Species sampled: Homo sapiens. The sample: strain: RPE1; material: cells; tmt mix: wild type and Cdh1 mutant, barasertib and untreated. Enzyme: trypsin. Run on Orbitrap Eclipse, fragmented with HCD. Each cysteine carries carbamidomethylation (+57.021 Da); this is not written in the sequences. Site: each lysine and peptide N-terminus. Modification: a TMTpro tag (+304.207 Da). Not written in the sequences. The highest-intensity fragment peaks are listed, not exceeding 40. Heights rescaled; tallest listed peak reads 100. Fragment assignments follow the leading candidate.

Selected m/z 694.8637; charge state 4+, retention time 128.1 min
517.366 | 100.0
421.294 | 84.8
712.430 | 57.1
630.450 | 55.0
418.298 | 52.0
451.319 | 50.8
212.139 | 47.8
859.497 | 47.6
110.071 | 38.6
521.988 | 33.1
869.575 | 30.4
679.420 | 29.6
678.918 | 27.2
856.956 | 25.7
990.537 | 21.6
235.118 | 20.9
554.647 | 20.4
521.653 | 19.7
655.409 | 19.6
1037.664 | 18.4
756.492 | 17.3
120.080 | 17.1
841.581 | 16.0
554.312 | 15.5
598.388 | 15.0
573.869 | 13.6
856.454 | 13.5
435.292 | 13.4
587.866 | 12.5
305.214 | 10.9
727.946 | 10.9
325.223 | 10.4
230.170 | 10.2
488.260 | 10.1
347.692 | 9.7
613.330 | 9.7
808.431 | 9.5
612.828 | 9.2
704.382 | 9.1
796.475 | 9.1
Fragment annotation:
* 110.071 = immonium H
* 120.080 = immonium F
* 235.118 = int(PH)
* 305.214 = whole tag
* 418.298 = b1
* 451.319 = y1
* 517.366 = b2
* 587.866 = b9-H3PO4++
* 598.388 = y2
* 612.828 = y8++
* 613.330 = y8++ M+1
* 630.450 = b3
* 655.409 = y3
* 712.430 = y4
* 756.492 = b5-H3PO4
* 856.454 = y13-H3PO4++
* 856.956 = y13-H3PO4++ M+1
* 859.497 = y5
* 869.575 = b6-H3PO4
* 990.537 = y6
* 1037.664 = b8-H3PO4
Candidates, best first:
- LVIGS(ph)LPAHLS(ph)PHMFGGFK (prob. 99%)
Modifications: phosphorylation on S5 and phosphorylation on S11
Elemental formula: C111[13C]14H198N26[15N]4O34P2S
Bonds covered: 10 of 18
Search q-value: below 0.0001